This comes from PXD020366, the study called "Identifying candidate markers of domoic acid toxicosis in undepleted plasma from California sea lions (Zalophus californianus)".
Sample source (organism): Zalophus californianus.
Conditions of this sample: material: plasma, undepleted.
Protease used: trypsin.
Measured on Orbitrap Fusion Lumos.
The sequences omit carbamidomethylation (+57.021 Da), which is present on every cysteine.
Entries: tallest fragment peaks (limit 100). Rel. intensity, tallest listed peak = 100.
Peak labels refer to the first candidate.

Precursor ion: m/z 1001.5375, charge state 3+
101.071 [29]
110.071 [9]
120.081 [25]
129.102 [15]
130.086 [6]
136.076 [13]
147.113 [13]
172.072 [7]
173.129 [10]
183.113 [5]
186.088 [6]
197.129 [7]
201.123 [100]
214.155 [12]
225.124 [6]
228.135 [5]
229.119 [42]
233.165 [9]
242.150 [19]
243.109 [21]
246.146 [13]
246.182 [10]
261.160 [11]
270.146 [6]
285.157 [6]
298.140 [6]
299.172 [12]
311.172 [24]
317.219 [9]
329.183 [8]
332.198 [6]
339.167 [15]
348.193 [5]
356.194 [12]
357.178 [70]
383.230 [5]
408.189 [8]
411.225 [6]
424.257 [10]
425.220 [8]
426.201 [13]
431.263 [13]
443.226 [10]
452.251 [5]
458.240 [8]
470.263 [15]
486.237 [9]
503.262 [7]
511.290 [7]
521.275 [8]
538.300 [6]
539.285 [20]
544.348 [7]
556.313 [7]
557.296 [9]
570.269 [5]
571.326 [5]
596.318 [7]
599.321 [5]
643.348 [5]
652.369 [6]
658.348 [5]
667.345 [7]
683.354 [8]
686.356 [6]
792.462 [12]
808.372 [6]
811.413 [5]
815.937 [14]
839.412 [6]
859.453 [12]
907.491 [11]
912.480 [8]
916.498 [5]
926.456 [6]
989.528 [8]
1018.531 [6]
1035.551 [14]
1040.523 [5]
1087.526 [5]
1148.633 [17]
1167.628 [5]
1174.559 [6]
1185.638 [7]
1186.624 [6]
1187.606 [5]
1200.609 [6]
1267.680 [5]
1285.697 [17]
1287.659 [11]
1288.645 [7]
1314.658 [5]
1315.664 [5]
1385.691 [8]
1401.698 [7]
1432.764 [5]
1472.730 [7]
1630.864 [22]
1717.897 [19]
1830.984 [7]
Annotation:
147.113 y(1)+
246.182 y(2)+
317.219 y(3)+
431.263 y(4)+
544.348 y(5)+
792.462 y(7)+
907.491 y(8)+
1035.551 y(9)+
1148.633 y(10)+
643.348 y(11)++
1432.764 y(12)+
1630.864 y(14)+
815.937 y(14)++
859.453 y(15)++
1830.984 y(16)+
989.528 y(17)++
229.119 b(2)+
357.178 b(3)+
470.263 b(4)+
557.296 b(5)+
912.480 b(9)+
129.102 y(1)-H2O+
130.086 y(1)-NH3+
1018.531 y(9)-NH3+
339.167 b(3)-H2O+
452.251 b(4)-H2O+
539.285 b(5)-H2O+
652.369 b(6)-H2O+
201.123 a(2)+
329.183 a(3)+
172.072 internal GN
186.088 internal NA
214.155 internal IQ-CO
228.135 internal LN
233.165 internal LF-CO
242.150 internal IQ
243.109 internal GNA
261.160 internal LF
285.157 internal LGN
299.172 internal NAL
332.198 internal ALF
348.193 internal FIS
356.194 internal LGNA
596.318 internal PTFHL
101.071 imm. Q
110.071 imm. H
120.081 imm. F
Likeliest peptide: DIQLSLGNALFISPTFHLQDTFLNAVK
Match probability: 99%
Elemental formula: C139H216N34O40
Monoisotopic mass: 3001.5913 Da
Matched intensity: 64%
Bonds covered: 20 of 26
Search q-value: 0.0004
Species: Zalophus californianus